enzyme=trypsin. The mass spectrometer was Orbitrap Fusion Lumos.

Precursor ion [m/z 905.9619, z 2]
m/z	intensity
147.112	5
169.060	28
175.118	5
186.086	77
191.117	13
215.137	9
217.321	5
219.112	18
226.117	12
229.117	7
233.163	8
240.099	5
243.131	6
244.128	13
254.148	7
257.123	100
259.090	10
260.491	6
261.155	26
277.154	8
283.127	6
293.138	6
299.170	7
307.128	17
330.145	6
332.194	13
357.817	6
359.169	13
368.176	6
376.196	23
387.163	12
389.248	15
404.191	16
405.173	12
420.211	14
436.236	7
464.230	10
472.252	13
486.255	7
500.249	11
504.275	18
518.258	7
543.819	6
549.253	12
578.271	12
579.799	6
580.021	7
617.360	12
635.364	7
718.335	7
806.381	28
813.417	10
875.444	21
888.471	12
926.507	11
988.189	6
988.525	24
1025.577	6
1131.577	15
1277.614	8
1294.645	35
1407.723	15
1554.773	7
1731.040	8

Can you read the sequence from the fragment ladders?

The 2+ precursor ion, m/z 905.9619, has neutral mass 1809.909 Da.

We read the y series from the C-terminus, starting from water plus a proton (19.018):
y1 147.112: +128.094 = K
y2 261.155: +114.043 = N
y3 389.248: +128.093 = K
y4 504.275: +115.027 = D
y5 617.360: +113.085 = L/I
y7 875.444: +258.084 = perhaps E + E
y8 988.525: +113.081 = L/I
y9 1131.577: +143.052 = E(+14.02)
y10 1294.645: +163.068 = Y
y11 1407.723: +113.078 = L/I
From the final y ion to the full peptide (MH+): 403.19 = a gap (residues unknown)

b-ion ladder, read starting at the N-terminus, from a single proton (1.007):
b2 186.086: +185.079 = a gap consistent with A + N, or G + Q
b3 257.123: +71.037 = A
b4 404.191: +147.068 = F

These steps get as far as (185.079 Da)AFLYE[Methyl]L(258.084 Da)LDKNK, leaving the gaps open. Each L may be isoleucine.

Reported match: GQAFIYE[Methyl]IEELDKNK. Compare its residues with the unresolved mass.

- GQ: calculated 185.080, observed 185.079
- EE: calculated 258.085, observed 258.084
Its calculated mass is 1809.915 Da, and the precursor gives 1809.909.

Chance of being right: 0.90
Marked peaks:
147.112 y1
169.060 b2-NH3
186.086 b2
191.117 AF-CO internal
215.137 IE-CO internal
219.112 AF internal
229.117 LD internal
240.099 b3-NH3
243.131 IE internal
244.128 y2-NH3
257.123 b3
259.090 EE internal
261.155 y2
277.154 IY internal
307.128 YE[Methyl] internal
332.194 AFI internal
376.196 a4
387.163 b4-NH3
389.248 y3
404.191 b4
420.211 IYE[Methyl] internal
486.255 y8-NH3++
500.249 b5-NH3
504.275 y4
549.253 YE[Methyl]IE internal
617.360 y5
813.417 y13++
875.444 y7
988.525 y8
1131.577 y9
1277.614 y10-NH3
1294.645 y10
1407.723 y11